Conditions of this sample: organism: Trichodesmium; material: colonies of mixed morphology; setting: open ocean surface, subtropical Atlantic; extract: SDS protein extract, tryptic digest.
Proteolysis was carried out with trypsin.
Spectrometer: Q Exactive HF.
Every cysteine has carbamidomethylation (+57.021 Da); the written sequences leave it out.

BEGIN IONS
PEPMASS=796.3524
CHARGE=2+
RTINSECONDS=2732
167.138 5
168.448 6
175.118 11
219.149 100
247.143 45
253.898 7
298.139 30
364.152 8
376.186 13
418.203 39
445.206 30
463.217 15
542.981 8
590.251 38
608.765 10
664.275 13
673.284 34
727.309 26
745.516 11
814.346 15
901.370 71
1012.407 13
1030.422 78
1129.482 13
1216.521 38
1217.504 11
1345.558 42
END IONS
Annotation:
y1 +R 175.118
y3 +QD 418.203
y5 +GD 590.251
y6 +H 727.309
y7 +S 814.346
y8 +S 901.370
y9 +E 1030.422
y10 +V 1129.482
y11 +S 1216.521
y11^2 608.765
y12 +E 1345.558
y12^2 673.284
b2 +FV 247.143
b3 +E 376.186
b4 +S 463.217
y9-H2O 1012.407
y12-H2O^2 664.275
b4-H2O 445.206
a2 219.149
Candidate sequences:
- FVESVESSHGDQDR (99%)
PTMs: none
Elemental formula: C65H98N20O27
Theoretical neutral mass: 1590.6910 Da
Error: -0.5 ppm
Cleavages seen: 10 of 13
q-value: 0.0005
Measured neutral mass: 1590.690 Da
Residues the ladder does not order: F1-V2, G10-D11, Q12-D13